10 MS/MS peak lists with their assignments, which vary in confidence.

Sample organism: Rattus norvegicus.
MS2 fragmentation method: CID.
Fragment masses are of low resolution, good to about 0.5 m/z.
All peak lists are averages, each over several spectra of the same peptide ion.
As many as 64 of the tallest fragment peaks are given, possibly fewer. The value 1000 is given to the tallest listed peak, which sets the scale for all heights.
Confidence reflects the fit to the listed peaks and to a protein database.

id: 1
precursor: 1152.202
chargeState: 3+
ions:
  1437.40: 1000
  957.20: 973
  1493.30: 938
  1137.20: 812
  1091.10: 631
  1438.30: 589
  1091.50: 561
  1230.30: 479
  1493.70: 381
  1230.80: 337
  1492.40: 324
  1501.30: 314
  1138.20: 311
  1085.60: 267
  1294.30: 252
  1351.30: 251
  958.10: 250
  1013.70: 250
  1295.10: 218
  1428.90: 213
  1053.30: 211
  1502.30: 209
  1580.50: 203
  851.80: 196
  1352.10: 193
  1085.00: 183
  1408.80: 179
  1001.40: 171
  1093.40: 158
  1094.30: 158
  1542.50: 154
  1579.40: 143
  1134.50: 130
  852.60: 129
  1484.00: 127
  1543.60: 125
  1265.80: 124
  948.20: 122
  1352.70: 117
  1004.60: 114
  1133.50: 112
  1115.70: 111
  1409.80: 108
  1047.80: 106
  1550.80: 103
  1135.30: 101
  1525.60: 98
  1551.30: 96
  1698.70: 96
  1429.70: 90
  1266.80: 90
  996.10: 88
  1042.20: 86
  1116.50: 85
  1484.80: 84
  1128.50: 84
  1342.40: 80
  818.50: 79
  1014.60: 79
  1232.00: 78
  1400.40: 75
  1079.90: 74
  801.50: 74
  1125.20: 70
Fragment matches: y7 818.50; y8 1004.60; y16++ 957.20; y17++ 1013.70; y18++ 1093.40; y19++ 1137.20; y20++ 1230.30; y21++ 1265.80; y22++ 1294.30; y23++ 1351.30; y24++ 1408.80; y25++ 1437.40; y26++ 1501.30; y26+++ 1001.40; y27++ 1550.80; y28++ 1579.40; y28+++ 1053.30; y29+++ 1091.10; b21++ 1133.50
Peptide matches:
1) AILGVQGDNGAWSC[+57.0215]LPLTC[+57.0215]DHNAWNEAELSR, 99%
Order taken from the database: A1-I2, P16-H21, N22-A23, N25-R31

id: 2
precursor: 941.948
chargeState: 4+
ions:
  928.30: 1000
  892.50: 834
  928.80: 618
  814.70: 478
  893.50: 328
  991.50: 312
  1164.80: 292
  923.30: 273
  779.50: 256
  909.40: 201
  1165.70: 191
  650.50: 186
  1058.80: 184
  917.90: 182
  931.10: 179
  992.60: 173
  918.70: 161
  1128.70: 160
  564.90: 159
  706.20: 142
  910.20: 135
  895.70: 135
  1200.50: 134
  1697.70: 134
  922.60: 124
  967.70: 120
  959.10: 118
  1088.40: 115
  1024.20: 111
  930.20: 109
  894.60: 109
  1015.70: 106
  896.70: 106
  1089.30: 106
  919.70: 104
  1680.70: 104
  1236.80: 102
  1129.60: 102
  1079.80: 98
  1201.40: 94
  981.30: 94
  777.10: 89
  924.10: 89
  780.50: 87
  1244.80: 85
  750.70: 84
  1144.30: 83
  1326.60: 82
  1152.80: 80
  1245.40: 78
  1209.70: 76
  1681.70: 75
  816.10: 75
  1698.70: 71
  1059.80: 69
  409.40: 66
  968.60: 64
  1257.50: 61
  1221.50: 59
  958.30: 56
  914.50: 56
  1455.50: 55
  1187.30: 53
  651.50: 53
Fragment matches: y3 409.40; y5 650.50; y6 779.50; y7 892.50; y8 991.50; y9 1128.70; y9++ 564.90; y10 1257.50; y15++ 923.30; y17++ 1058.80; y17+++ 706.20; y19++ 1164.80; y19+++ 777.10; y20++ 1221.50; y20+++ 814.70; y23+++ 928.30; y5 iso1 651.50; y6 iso1 780.50; y7 iso1 893.50; y8 iso1 992.60; y9 iso1 1129.60
Peptide matches:
1) [+42.0106]-GDMQDHEKVLEIPDRDSEEELEHVIEQIAYR, 98%
Order taken from the database: G1-K8, V9-E11, P13-D14, R15-D16, S17-L21, Q27-I28, A29-R31

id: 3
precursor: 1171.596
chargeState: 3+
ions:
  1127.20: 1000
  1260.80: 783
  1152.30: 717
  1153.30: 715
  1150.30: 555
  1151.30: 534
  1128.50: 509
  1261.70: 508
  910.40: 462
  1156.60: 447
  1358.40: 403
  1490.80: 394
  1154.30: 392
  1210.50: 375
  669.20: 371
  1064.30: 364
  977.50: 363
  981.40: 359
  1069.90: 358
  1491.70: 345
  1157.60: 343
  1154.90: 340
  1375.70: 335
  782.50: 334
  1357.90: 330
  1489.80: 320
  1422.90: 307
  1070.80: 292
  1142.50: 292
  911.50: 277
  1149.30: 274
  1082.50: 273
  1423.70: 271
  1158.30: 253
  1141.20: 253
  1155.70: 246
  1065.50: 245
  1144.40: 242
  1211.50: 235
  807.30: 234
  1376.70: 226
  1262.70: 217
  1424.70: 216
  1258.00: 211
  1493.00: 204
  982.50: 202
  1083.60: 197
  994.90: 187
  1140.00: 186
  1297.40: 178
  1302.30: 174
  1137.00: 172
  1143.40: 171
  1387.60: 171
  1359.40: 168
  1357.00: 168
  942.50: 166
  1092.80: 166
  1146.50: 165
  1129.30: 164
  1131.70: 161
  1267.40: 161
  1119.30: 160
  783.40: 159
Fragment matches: y9 977.50; y12 1260.80; y13 1375.70; y14 1489.80; y22++ 1152.30; y25++ 1302.30; y27++ 1422.90; b6 669.20; b8 910.40; b9 981.40; b10 1082.50; b11 1210.50; b20++ 1069.90; b21++ 1127.20; b25++ 1297.40; y7 or b23-H2O+++ 807.30; b8 iso1 911.50; b9 iso1 982.50; b10 iso1 1083.60; b11 iso1 1211.50; y12 iso1 1261.70; y13 iso1 1376.70
Peptide matches:
1) E[-18.0106]SGYLHIQATKPDTVGC[+57.0215]ALNDSPVGLAAYILEK, 90%
Order taken from the database: E1-H6, I7-Q8, P12-L19, S22-V24, L26-K33

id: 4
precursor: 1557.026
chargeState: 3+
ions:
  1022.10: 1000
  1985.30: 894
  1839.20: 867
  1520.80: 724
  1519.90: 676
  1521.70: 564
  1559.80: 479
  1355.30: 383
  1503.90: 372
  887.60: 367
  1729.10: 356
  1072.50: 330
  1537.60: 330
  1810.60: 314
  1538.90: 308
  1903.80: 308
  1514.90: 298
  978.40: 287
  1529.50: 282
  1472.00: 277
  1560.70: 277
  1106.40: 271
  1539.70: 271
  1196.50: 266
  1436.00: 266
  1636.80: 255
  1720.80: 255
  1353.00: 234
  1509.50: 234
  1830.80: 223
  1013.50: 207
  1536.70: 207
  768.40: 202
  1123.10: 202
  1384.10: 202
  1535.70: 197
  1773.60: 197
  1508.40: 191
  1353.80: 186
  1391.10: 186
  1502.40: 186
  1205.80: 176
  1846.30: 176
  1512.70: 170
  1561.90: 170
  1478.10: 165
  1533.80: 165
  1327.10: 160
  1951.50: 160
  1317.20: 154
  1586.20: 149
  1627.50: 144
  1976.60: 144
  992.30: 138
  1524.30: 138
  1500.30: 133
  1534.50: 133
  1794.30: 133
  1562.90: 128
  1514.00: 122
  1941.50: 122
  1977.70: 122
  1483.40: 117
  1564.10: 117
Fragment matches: y6 768.40; y8 978.40; y10 1106.40; y11 1205.80; y16++ 887.60; y19++ 1022.10; y20++ 1072.50; y21++ 1123.10; y22++ 1196.50; y24++ 1327.10; y25++ 1355.30; y29++ 1586.20; y30++ 1636.80; y32++ 1729.10; y34++ 1839.20; y35++ 1903.80; y36++ 1985.30; b9 992.30; b35++ 1846.30; b37++ 1951.50; y28-H2O++ 1512.70; y36-H2O++ 1976.60; y26++ or b26++ 1391.10; b34++ or y33++ 1810.60
Peptide matches:
1) AALGC[+57.0215]QVYEGYGQTEC[+57.0215]TAGC[+57.0215]TFTTPGDWTSGHVGAPLPC[+57.0215]NHIK, 90%
Order taken from the database: A1-V7, G10-Y11, G12-Q13, E15-A18, C20-T21, P25-D27, W28-H32, G34-A35, P36-L37, P38-K43

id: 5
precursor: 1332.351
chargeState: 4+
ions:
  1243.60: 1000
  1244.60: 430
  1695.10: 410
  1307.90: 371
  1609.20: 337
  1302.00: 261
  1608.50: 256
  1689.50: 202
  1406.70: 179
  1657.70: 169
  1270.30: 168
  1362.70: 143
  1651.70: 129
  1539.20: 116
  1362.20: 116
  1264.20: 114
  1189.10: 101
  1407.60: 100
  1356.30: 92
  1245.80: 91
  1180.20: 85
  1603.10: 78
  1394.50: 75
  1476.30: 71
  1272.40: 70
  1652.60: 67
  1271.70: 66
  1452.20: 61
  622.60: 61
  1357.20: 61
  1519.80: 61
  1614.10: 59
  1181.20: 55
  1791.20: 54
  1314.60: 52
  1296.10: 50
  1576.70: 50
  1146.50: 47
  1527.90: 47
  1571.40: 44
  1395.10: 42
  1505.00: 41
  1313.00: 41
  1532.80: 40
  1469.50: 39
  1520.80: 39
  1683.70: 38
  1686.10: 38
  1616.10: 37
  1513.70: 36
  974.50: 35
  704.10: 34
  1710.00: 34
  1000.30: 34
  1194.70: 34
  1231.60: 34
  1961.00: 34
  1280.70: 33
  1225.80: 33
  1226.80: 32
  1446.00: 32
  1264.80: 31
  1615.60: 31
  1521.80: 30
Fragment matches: y11 1243.60; y12 1406.70; y12++ 704.10; y13 1519.80; y43+++ 1608.50; b21++ 1189.10; b27++ 1513.70; b34+++ 1270.30; b35++ 1961.00; b35+++ 1307.90; b44+++ 1657.70; b21-H2O++ 1180.20; b34-H2O+++ or b34-NH3+++ 1264.20; b36-H2O+++ or b36-NH3+++ 1356.30; b24-H2O++ or b36+++ 1362.20; y29++ or b44-H2O+++ 1651.70; y45+++ or b45+++ 1695.10; y11 iso1 1244.60; y12 iso1 1407.60; y13 iso1 1520.80
Peptide matches:
1) EDC[+57.0215]VPLPYGDHGEC[+57.0215]TGHTHVDIHNTIAGFSQSC[+57.0215]DLYPGDDLFELLPK, 90%
Order taken from the database: E1-V4, P5-D21, I22-A27, G28-D34, P37-L44, L45-K47

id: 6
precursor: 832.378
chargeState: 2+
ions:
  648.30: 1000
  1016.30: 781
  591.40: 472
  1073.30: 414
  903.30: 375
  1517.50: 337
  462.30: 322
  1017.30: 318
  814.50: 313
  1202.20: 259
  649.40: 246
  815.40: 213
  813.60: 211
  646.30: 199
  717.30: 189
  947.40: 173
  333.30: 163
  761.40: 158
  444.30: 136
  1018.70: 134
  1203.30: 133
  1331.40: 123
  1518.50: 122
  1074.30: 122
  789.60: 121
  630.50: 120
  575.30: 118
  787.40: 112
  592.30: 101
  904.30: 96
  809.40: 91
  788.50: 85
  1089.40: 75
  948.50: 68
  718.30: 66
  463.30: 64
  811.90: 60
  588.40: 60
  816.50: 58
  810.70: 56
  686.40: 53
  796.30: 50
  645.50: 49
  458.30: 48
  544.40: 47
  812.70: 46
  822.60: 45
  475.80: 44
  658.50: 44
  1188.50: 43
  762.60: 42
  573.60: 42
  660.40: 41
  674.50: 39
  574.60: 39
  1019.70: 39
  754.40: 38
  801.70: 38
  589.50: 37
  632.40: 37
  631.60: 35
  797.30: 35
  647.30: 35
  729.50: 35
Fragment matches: y3 333.30; y4 462.30; y5 591.40; y6 648.30; y11 1089.40; b5 575.30; b10 1016.30; b11 1073.30; b12 1202.20; b13 1331.40; b15 1517.50; y7-H2O 717.30; y4 iso1 463.30; y5 iso1 592.30; y6 iso1 649.40; y7-H2O iso1 718.30; b10 iso1 1017.30; b11 iso1 1074.30; b15 iso1 1518.50
Peptide matches:
1) EMVTNLSGPSGEEEGK, 85%
2) anything else, 15%
Order taken from the database: E1-N5, L6-S10, E14-G15

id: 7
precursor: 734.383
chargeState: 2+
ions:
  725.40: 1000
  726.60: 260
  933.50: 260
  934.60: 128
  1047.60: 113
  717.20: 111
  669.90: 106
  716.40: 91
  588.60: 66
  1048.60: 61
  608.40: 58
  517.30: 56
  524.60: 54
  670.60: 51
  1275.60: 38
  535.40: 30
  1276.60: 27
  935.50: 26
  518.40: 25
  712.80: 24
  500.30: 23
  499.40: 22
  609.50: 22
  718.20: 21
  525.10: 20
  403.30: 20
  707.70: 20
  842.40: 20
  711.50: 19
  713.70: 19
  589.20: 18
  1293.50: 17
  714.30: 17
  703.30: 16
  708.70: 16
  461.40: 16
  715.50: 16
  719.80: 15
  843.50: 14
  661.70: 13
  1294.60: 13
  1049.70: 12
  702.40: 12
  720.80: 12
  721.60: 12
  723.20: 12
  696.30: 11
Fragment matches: y5 608.40; y8 933.50; y9 1047.60; y9++ 524.60; y10++ 588.60; y11++ 669.90; b4 535.40; b3-H2O 403.30; b4-H2O 517.30; b7-H2O 842.40; b11-H2O 1275.60; parent-H2O++ 725.40; y5 iso1 609.50; y8 iso1 934.60; y9 iso1 1048.60
Peptide matches:
1) EYKNPVEFTGKR, 99%
Order taken from the database: P5-E7, F8-R12

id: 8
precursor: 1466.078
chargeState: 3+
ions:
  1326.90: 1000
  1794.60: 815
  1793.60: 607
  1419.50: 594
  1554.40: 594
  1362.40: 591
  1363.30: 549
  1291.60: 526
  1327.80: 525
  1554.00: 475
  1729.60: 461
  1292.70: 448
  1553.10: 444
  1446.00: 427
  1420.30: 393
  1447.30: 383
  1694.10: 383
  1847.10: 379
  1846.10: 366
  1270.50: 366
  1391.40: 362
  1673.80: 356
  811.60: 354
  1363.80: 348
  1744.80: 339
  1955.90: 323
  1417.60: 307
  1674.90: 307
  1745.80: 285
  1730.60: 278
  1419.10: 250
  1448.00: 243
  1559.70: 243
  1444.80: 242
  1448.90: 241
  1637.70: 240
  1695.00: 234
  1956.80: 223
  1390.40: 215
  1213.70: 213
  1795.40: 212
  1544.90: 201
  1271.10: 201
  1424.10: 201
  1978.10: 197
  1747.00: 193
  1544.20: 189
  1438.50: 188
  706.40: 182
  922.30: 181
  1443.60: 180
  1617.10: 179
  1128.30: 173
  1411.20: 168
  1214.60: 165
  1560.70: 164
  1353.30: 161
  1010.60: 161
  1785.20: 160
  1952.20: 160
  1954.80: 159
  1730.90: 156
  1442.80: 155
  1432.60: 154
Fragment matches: y7 811.60; y9 1010.60; y12 1291.60; y15 1559.70; y17 1673.80; y18 1744.80; y28++ 1448.00; y34++ 1846.10; y36++ 1952.20; b7 706.40; b21++ 1213.70; b22++ 1270.50; b23++ 1326.90; b24++ 1362.40; b25++ 1390.40; b26++ 1419.50; b29++ 1553.10; b31++ 1637.70; b32++ 1694.10; b33++ 1729.60; b34++ 1793.60; b37++ 1954.80; y14-H2O 1444.80; b24-H2O++ 1353.30; b29-H2O++ 1544.20; b19++ or y23++ 1128.30; y12 iso1 1292.70; y15 iso1 1560.70; y17 iso1 1674.90; y18 iso1 1745.80
Peptide matches:
1) GAEVHLVPWNHDFTQMDYDGLLIAGGPGNPALAQPLIQNVK, 90%
Order taken from the database: G1-H5, L6-V7, P8-F13, T14-L21, P27-N29, P30-A31, P35-I37, Q38-K41

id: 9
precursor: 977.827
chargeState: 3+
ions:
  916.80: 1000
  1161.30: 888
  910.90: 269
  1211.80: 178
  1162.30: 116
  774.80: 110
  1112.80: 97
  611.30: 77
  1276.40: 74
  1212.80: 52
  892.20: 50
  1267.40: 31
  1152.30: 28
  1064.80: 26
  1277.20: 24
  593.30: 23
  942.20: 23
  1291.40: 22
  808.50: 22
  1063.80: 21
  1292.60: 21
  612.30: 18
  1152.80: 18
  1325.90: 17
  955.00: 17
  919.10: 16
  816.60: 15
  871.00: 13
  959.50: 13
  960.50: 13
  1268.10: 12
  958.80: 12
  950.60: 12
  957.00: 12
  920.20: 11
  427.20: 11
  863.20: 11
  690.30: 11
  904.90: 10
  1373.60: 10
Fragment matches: y21++ 1112.80; y22++ 1161.30; y22+++ 774.80; y23++ 1211.80; y24++ 1276.40; y26+++ 916.80; b6 611.30; y22-H2O++ 1152.30; y26-NH3+++ or y26-H2O+++ 910.90; b6 iso1 612.30
Peptide matches:
1) ALPVETPPPGPEDSLSTPRPVPGAC[+57.0215]FSR, 90%
Order taken from the database: A1-L2, P3-V4, P8-R28

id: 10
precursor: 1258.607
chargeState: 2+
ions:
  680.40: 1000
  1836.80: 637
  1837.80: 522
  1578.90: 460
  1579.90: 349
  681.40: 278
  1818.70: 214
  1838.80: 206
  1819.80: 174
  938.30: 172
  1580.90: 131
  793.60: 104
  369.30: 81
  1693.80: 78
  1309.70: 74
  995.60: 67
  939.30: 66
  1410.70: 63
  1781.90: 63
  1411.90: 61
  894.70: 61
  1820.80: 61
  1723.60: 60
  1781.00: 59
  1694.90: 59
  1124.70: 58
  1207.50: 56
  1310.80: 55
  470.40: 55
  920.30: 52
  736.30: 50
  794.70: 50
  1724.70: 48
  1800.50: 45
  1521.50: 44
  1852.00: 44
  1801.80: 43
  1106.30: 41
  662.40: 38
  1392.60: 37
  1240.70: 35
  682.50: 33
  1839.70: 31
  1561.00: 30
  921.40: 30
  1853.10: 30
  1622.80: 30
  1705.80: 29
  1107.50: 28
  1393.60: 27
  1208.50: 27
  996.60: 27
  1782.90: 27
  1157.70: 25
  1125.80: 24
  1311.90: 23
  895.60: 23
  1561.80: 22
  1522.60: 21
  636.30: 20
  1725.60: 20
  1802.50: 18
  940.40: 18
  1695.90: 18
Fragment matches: y6 680.40; y7 793.60; y13 1578.90; y15 1781.00; y16 1852.00; b6 736.30; b8 938.30; b15 1836.80; y6-H2O 662.40; y13-H2O 1561.00; b8-H2O 920.30; b14-H2O 1705.80; b15-H2O 1818.70; y6 iso1 681.40; y7 iso1 794.70; b8-H2O iso1 921.40; b8 iso1 939.30; y13 iso1 1579.90; y15 iso1 1781.90; b15-H2O iso1 1819.80; b15 iso1 1837.80; y16 iso1 1853.10
Peptide matches:
1) CWM[+15.9949]IDADSRPKFKELAAEFSR, 70%
2) CWM[+15.9949]IDASDRPKFKELAAEFSR, 15%
The order of two neighbouring residues is in doubt.